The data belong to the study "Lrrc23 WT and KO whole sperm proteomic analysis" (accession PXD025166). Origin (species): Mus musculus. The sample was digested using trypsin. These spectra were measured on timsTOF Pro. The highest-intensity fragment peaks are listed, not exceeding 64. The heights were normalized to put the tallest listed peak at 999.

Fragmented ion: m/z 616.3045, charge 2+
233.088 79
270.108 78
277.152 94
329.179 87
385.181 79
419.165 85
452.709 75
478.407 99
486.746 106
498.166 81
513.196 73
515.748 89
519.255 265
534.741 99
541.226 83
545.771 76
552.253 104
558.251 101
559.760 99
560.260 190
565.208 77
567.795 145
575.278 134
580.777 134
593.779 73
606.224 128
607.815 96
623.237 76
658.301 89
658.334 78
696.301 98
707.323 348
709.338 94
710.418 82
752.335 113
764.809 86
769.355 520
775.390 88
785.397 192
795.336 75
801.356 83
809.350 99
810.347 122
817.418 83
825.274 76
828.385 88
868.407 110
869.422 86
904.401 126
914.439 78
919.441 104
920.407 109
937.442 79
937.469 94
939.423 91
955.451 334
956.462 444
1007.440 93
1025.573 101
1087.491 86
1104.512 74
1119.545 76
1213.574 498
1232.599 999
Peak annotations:
- 575.278: y(5)
- 769.355: y(6)
- 385.181: y(6)^2
- 955.451: y(8)
- 559.760: y(9)^2
- 277.152: b(2)
- 785.397: b(6)
- 914.439: b(7)
- 558.251: y(5)-NH3
- 752.335: y(6)-NH3
- 937.442: y(8)-H2O
- 534.741: b(9)-NH3^2
Matches:
1) LYSVH(cam)QEGNK: 0.90
Mods: carbamidomethylation on H5
Theoretical neutral mass: 1230.5993 Da
Matched intensity: 22%
Bonds covered: 6 of 9
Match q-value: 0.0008
Observed mass: 1230.594 Da
Order not shown by the fragments: S3-V4, G8-K10